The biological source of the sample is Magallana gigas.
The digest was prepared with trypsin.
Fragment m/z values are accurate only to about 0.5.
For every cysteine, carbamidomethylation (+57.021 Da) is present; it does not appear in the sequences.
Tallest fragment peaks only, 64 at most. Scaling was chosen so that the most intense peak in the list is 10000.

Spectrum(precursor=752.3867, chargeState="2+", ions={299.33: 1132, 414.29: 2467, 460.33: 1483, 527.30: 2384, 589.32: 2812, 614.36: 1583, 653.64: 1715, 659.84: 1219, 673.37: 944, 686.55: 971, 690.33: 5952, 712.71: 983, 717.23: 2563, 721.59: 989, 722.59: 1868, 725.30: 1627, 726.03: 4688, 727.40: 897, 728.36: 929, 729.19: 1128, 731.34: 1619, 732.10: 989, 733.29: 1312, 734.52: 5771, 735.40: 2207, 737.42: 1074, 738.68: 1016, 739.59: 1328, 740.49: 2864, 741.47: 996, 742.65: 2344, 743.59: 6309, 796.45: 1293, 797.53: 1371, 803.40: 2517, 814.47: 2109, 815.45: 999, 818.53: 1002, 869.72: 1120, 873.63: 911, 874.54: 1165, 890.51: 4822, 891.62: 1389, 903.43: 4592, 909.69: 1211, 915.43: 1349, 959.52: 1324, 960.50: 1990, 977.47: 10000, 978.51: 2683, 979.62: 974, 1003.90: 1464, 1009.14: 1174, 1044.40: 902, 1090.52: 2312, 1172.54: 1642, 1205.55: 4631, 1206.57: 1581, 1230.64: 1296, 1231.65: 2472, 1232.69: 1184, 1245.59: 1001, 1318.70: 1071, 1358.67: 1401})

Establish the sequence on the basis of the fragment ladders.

The precursor, m/z 752.3867 with charge state 2+, has neutral mass 1502.759 Da.

The y ladder begins at 19.018 (water plus a proton) and is read from the C-terminus:
y? 460.33: +441.31 = a gap (residues unknown)
y? 589.32: +128.99 = E
y? 690.33: +101.01 = T
y? 803.40: +113.07 = L/I
y? 890.51: +87.11 = S
y? 977.47: +86.96 = S
y? 1090.52: +113.05 = L/I
y? 1205.55: +115.03 = D
y? 1318.70: +113.15 = L/I
Difference between MH+ and the last y ion: 185.07 = possibly A + N, or G + K/Q

b ions: N-terminus first, starting mass one proton (1.007):
b? 414.29: +413.28 = a gap (residues unknown)
b? 527.30: +113.01 = L/I
b? 614.36: +87.06 = S
b? 814.47: +200.11 = possibly A + E, or L/I + S, or T + V
b? 915.43: +100.96 = T
b? 1044.40: +128.97 = E
b? 1172.54: +128.14 = K/Q
The last b ion falls 313.22 short of MH+ minus water, which corresponds to a gap (residues unknown)

Together the steps give [185.07]LDLSSLTE(K/Q)[313.22], with each open stretch written as its mass. L = Leu or Ile.

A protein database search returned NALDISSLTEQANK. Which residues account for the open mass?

Gap 185.07 -> NA (185.080)
Gap 313.22 -> ANK (313.175)
Whole peptide: calculated 1502.758 Da, measured 1502.759.

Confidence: 99%
Labelled peaks: b4 at 414.29, y4 at 460.33, b5 at 527.30, y5 at 589.32, b6 at 614.36, y12²⁺ at 659.84, a7 or y6-NH3 at 673.37, y6 at 690.33, precursor-H2O²⁺ at 743.59, b8-H2O at 796.45, y7 at 803.40, b8 at 814.47, b8 iso1 at 815.45, y8 at 890.51, y8 iso1 at 891.62, b9 at 915.43, y9-NH3 at 960.50, y9 at 977.47, y9 iso1 at 978.51, b10 at 1044.40, y10 at 1090.52, b11 at 1172.54, y11 at 1205.55, y11 iso1 at 1206.57, y12 at 1318.70